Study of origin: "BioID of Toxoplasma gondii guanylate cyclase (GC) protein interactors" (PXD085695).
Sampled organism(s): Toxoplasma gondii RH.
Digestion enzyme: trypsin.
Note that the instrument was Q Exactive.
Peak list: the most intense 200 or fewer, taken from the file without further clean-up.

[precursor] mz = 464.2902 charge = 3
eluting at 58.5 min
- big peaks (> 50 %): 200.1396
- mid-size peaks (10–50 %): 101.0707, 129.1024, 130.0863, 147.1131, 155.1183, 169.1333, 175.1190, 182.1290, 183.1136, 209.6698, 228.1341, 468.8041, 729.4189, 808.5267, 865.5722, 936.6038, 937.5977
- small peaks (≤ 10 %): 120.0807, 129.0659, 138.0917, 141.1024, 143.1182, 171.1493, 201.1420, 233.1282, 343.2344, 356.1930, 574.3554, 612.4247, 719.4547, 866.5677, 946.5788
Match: NLQVAGPVRLPVK
Posterior probability: 99%
Not ruled out: none found
Modified residues: none; Formula: C63H111N19O16; Calculated mass: 1389.8456 Da; Explained intensity: 59%; Bonds covered: 7 of 12; Source protein: 40s ribosomal protein S20, putative (BN1205_053570, B6KQG9); Protein positions: 161-173; Residues the ladder does not order: N1-L2, G6-V8, R9-L10, P11-V12
Fragment ions: 101.0707 imm Q, 129.0659 internal AG, 129.1024 y1-H2O, 130.0863 y1-NH3, 147.1131 y1, 200.1396 a2, 201.1420 a2 iso1, 228.1341 b2, 343.2344 y3, 356.1930 b3, 468.8041 y9++, 612.4247 y5, 865.5722 y8, 866.5677 y8 iso1, 936.6038 y9